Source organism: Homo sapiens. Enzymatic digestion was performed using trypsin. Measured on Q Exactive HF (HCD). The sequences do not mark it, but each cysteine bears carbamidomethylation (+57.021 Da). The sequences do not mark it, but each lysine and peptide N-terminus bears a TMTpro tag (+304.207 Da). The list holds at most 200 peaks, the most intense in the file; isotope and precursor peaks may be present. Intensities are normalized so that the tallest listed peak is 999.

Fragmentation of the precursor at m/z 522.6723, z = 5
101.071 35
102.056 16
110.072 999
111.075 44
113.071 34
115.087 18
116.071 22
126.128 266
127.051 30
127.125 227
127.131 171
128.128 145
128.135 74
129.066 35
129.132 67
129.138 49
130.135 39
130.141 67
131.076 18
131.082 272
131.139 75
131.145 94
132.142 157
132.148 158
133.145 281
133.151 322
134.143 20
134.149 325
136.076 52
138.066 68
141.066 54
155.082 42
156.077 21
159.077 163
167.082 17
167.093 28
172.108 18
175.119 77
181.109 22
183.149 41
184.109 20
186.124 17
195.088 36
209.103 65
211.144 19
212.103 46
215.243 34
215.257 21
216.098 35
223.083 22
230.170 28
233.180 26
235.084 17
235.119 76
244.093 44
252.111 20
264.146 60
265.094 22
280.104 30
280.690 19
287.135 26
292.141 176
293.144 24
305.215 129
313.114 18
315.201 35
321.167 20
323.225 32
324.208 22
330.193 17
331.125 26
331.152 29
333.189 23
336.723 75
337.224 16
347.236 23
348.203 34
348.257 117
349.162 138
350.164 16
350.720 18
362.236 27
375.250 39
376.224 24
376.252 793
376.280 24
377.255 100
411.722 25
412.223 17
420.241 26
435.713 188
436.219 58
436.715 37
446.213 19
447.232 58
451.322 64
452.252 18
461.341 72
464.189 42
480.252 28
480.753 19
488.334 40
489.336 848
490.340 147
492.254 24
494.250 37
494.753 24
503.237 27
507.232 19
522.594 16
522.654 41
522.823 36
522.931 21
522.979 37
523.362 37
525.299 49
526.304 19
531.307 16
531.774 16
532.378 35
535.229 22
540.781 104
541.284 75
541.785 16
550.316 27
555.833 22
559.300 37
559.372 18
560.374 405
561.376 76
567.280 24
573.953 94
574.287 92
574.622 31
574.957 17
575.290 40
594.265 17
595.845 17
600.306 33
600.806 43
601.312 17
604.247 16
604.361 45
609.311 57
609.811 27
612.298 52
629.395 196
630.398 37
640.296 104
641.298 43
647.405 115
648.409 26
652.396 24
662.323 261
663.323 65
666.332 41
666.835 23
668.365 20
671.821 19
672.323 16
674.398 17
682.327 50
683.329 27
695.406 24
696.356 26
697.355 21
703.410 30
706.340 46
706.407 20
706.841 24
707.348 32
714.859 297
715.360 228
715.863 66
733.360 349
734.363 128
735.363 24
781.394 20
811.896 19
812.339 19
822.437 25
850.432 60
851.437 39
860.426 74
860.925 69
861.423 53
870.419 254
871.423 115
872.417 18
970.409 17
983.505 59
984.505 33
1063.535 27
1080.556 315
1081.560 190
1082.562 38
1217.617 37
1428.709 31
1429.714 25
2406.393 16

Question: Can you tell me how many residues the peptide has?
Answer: 23 residues.

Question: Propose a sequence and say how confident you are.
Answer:
- ALASAGDPGHPNHPLHASQNSAR (0.99)

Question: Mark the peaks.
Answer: 175.119 is y1+ | 333.189 is y3+ | 447.232 is y4+ | 662.323 is y6+ | 733.360 is y7+ | 870.419 is y8+ | 435.713 is y8++ | 983.505 is y9+ | 492.254 is y9++ | 1080.556 is y10+ | 540.781 is y10++ | 1217.617 is y11+ | 609.311 is y11++ | 666.332 is y12++ | 1428.709 is y13+ | 714.859 is y13++ | 811.896 is y15++ | 860.426 is y16++ | 573.953 is y16+++ | 612.298 is y17+++ | 376.252 is b1+ | 489.336 is b2+ | 560.374 is b3+ | 647.405 is b4+ | 1063.535 is y10-NH3+ | 531.774 is y10-H2O++ | 600.306 is y11-H2O++ | 706.340 is y13-NH3++ | 629.395 is b4-H2O+ | 348.257 is a1+ | 461.341 is a2+ | 532.378 is a3+ | 129.066 is internal AG | 131.082 is internal AS-CO | 141.066 is internal AS-H2O | 155.082 is internal PG | 159.077 is internal AS | 167.093 is internal GH-CO | 181.109 is internal HA-CO | 183.149 is internal PL-CO | 184.109 is internal PN-CO | 195.088 is internal GH | 209.103 is internal HA | 211.144 is internal PL | 212.103 is internal PN | 216.098 is internal SQ | 235.119 is internal HP | 244.093 is internal AGD | 252.111 is internal NH | 287.135 is internal ASQ | 292.141 is internal PGH | 331.125 is internal SAGD | 348.203 is internal HPL | 349.162 is internal HPN | 446.213 is internal PNHP | 503.237 is internal PGHPN | 559.300 is internal PNHPL | 640.296 is internal PGHPNH | 696.356 is internal PNHPLH | 101.071 is immonium Q | 110.072 is immonium H | 305.215 is cleaved tag | 126.128 is tag reporter | 127.125 is tag reporter | 127.131 is tag reporter | 128.128 is tag reporter | 128.135 is tag reporter | 129.132 is tag reporter | 129.138 is tag reporter | 130.135 is tag reporter | 130.141 is tag reporter | 131.139 is tag reporter | 131.145 is tag reporter | 132.142 is tag reporter | 132.148 is tag reporter | 133.145 is tag reporter | 133.151 is tag reporter | 134.143 is tag reporter | 134.149 is tag reporter | 111.075 is immonium H isotope | 293.144 is internal PGH isotope | 350.164 is internal HPN isotope | 377.255 is b1+ isotope | 490.340 is b2+ isotope | 541.284 is y10++ isotope | 541.785 is y10++ 2nd isotope | 561.376 is b3+ isotope | 574.287 is y16+++ isotope | 574.622 is y16+++ 2nd isotope | 574.957 is y16+++ 3rd isotope | 600.806 is y11-H2O++ isotope | 601.312 is y11-H2O++ 2nd isotope | 609.811 is y11++ isotope | 630.398 is b4-H2O+ isotope | 641.298 is internal PGHPNH isotope | 648.409 is b4+ isotope | 663.323 is y6+ isotope | 666.835 is y12++ isotope | 697.355 is internal PNHPLH isotope | 706.841 is y13-NH3++ isotope | 707.348 is y13-NH3++ 2nd isotope | 715.360 is y13++ isotope | 715.863 is y13++ 2nd isotope | 734.363 is y7+ isotope | 735.363 is y7+ 2nd isotope | 860.925 is y16++ isotope | 861.423 is y16++ 2nd isotope | 871.423 is y8+ isotope | 984.505 is y9+ isotope | 1081.560 is y10+ isotope | 1082.562 is y10+ 2nd isotope | 1429.714 is y13+ isotope

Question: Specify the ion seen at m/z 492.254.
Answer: At m/z 492.254: y9++, corresponding to the last 9 residues (LHASQNSAR), charge 2+.